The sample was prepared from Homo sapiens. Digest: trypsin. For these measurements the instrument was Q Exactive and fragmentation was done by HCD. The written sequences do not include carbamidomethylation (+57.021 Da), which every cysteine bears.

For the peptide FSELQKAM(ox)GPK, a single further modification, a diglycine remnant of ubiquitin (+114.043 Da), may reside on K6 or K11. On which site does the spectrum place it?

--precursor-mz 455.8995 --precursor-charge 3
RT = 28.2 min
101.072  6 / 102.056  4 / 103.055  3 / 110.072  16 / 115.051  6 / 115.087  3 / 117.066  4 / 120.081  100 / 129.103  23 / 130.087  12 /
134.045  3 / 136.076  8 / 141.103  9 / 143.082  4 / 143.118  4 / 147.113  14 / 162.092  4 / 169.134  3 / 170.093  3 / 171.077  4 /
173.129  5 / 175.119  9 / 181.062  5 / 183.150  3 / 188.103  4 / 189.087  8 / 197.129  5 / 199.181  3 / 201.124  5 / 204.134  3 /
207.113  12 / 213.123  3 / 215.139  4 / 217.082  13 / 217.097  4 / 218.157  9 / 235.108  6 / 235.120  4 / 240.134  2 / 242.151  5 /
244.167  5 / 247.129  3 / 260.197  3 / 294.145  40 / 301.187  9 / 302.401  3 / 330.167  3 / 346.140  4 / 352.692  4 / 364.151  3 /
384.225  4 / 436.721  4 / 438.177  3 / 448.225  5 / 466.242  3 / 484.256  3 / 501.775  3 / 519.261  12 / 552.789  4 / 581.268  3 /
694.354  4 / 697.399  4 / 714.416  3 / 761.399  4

Localized to K6: FSELQK(gg)AM(ox)GPK. The site that agrees with y1 at 147.113, y3 at 301.187 and y5 at 519.261 is K6 and not K11.

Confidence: secure, 99%
Peak labels: 101.072 is immonium Q | 102.056 is immonium E | 120.081 is immonium F | 129.103 is y1-H2O | 130.087 is y1-NH3 | 147.113 is y1 | 189.087 is int(SE-CO) | 207.113 is a2 | 217.082 is int(SE) | 217.097 is b2-H2O | 235.108 is b2 | 242.151 is int(LQ) | 244.167 is y2 | 301.187 is y3 | 330.167 is int(SEL) | 346.140 is b3-H2O | 364.151 is b3 | 384.225 is y4-CH4SO | 436.721 is y7-NH3++ | 448.225 is y4 | 501.775 is y8++ | 519.261 is y5 | 697.399 is y6-CH4SO | 761.399 is y6